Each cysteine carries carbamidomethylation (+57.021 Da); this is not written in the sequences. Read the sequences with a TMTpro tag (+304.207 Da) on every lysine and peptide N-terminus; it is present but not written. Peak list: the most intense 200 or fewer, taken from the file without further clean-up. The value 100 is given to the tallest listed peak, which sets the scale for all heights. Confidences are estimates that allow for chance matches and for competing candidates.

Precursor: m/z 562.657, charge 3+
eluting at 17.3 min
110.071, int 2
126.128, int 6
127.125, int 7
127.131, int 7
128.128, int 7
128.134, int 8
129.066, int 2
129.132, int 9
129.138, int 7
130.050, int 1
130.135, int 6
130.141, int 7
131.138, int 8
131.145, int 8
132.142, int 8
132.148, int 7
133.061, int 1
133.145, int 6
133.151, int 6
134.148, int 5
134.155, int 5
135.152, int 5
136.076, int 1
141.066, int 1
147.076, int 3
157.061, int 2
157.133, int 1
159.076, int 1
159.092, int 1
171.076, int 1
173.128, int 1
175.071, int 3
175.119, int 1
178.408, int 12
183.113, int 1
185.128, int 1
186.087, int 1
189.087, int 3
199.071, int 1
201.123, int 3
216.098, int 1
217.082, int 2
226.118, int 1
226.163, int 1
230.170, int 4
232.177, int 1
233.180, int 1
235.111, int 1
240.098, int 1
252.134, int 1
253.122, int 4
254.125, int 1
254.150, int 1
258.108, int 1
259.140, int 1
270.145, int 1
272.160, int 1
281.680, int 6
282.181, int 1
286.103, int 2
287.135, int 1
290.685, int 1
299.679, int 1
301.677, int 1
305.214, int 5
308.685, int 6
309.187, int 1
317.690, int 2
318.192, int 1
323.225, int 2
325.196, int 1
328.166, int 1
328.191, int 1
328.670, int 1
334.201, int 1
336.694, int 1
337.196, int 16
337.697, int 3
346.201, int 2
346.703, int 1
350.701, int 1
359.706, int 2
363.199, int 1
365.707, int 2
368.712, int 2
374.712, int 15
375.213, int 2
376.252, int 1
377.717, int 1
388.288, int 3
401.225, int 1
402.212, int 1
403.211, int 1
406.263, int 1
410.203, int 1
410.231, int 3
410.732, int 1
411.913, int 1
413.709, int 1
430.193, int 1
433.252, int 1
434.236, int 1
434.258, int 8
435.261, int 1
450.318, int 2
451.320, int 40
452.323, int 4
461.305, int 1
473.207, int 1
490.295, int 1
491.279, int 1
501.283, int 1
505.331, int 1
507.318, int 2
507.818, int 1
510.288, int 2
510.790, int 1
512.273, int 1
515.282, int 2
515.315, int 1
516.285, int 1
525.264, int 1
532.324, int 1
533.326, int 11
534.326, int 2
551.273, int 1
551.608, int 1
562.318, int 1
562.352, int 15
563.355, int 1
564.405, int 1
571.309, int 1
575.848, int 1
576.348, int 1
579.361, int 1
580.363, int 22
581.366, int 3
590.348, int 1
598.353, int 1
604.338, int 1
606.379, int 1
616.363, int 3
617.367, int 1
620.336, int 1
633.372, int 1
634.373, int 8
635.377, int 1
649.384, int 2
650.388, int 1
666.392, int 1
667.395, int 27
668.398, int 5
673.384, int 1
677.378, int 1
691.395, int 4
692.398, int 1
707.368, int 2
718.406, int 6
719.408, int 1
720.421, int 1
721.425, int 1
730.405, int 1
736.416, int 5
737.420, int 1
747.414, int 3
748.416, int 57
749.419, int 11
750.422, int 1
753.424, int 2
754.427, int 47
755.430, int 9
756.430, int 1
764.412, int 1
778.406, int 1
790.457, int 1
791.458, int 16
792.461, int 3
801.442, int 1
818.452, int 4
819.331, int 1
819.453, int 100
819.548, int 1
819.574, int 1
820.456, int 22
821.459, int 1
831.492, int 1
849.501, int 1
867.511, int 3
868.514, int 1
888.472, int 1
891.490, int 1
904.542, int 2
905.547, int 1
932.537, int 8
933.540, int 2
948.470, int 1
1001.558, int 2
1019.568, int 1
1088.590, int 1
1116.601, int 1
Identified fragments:
y1	451.320
y1^2	226.163
y2	580.363
y2^2	290.685
y3	667.395
y3^2	334.201
y4	754.427
y4^2	377.717
y5	867.511
b1	434.258
b2	533.326
b3	634.373
b4	691.395
b5	748.416
b6	819.453
b7	932.537
b8	1019.568
y2-H2O	562.352
y2-H2O^2	281.680
y3-H2O	649.384
y3-H2O^2	325.196
y4-H2O	736.416
y4-H2O^2	368.712
y5-H2O	849.501
b2-H2O	515.315
b3-H2O	616.363
b4-H2O	673.384
b5-H2O	730.405
b6-H2O	801.442
b8-H2O	1001.558
b9-H2O	1088.590
a1	406.263
a2	505.331
a3	606.379
a5	720.421
a6	791.458
a7	904.542
internal GA	129.066
internal TG-H2O	141.066
internal SS-CO	147.076
internal SS-H2O	157.061
internal AI-CO	157.133
internal TG	159.076
internal VT-CO	173.128
internal SS	175.071
internal VT-H2O	183.113
internal AI	185.128
internal GGA	186.087
internal SE-CO	189.087
internal SE-H2O	199.071
internal VT	201.123
internal TGG	216.098
internal SE	217.082
internal AIS-H2O	254.150
internal AIS	272.160
internal TGGA	287.135
cleaved tag	305.214
reporter ion	126.128
reporter ion	127.125
reporter ion	127.131
reporter ion	128.128
reporter ion	128.134
reporter ion	129.132
reporter ion	129.138
reporter ion	130.135
reporter ion	130.141
reporter ion	131.138
reporter ion	131.145
reporter ion	132.142
reporter ion	132.148
reporter ion	133.145
reporter ion	133.151
reporter ion	134.148
reporter ion	134.155
reporter ion	135.152
y2-H2O^2 M+1	282.181
b1 M+1	435.261
y1 M+1	452.323
b2 M+1	534.326
y2-H2O M+1	563.355
y2 M+1	581.366
b3-H2O M+1	617.367
b3 M+1	635.377
y3-H2O M+1	650.388
y3 M+1	668.398
b4 M+1	692.398
a5 M+1	721.425
y4-H2O M+1	737.420
b5 M+1	749.419
b5 M+2	750.422
y4 M+1	755.430
y4 M+2	756.430
a6 M+1	792.461
b6 M+1	820.456
b6 M+2	821.459
y5 M+1	868.514
a7 M+1	905.547
b7 M+1	933.540
Top candidate: EVTGGAISSEK - 0.99
Mods: only the fixed ones | Elemental formula: C60[13C]14H126N14[15N]4O25 | Calculated mass: 1684.9493 Da | Explained intensity: 80% | Bond coverage: 10 of 10 | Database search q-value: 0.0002 | Protein match: Conserved oligomeric Golgi complex subunit 2 (COG2, Q14746) | Residues: 292-302 | Taxon: Homo sapiens | Observed mass: 1684.949 Da | Residues whose order the peaks leave open: none

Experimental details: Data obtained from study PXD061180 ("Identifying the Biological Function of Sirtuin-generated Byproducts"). Species: Homo sapiens. Sample conditions: strain: HCT116; material: cell lysate; extract: soluble fraction after 48-58 °C heat gradient; multiplexed treatments: water control, O-acetyl-ADP-ribose, ADP-ribose, nicotinamide, NAD, AMP (1 mM each). Digestion protease: trypsin. How were the spectra acquired? On Orbitrap Fusion Lumos, using HCD.